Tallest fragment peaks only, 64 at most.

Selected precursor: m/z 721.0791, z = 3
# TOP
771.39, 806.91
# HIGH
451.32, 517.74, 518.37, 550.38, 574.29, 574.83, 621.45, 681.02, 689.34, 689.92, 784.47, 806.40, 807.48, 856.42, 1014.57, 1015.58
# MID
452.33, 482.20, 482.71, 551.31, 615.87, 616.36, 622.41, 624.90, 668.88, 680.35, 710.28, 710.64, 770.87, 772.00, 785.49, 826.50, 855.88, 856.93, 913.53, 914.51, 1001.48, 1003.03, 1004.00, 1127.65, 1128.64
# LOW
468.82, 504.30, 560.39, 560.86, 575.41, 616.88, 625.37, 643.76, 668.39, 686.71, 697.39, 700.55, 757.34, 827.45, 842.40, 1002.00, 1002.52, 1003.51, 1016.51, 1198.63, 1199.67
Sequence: [TMTpro]-IAAHEHAITEYAVK[TMTpro] (secure)
Precursor error: -1.6 ppm
Share of listed intensity explained: 58%
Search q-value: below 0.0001
Protein match: cysteine desulfurase (KY5_1842c, A0A291Q4Z5)
Location: 311-324
Neutral mass: 2160.215 Da
Stretches of unproven order: I1-A3
What each peak is: y1 = 451.32 | y1 iso1 = 452.33 | b6^2+ = 482.20 | b7^2+ = 517.74 | y2 = 550.38 | y2 iso1 = 551.31 | b3 = 560.39 | b8^2+ = 574.83 | b9-H2O^2+ = 615.87 | y3 = 621.45 | y3 iso1 = 622.41 | b9^2+ = 624.90 | y9^2+ = 668.88 | b10-H2O^2+ or b4-NH3 = 680.35 | b10^2+ = 689.34 | b4 = 697.39 | b11^2+ = 771.39 | y4 = 784.47 | y4 iso1 = 785.49 | b12^2+ = 806.91 | b5 = 826.50 | b5 iso1 = 827.45 | b13^2+ = 856.42 | y5 = 913.53 | y6 = 1014.57 | y7 = 1127.65 | y8 = 1198.63 | y8 iso1 = 1199.67

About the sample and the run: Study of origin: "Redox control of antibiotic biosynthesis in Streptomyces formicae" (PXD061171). Sample from Streptomyces formicae. Experimental condition: material: whole-cell biomass; medium: SFM agar; time: 5 days growth. The enzyme used for digestion was trypsin. Acquisition details: instrument Orbitrap Eclipse, fragmentation CID. Fragment masses are of low resolution, good to about 0.5 m/z.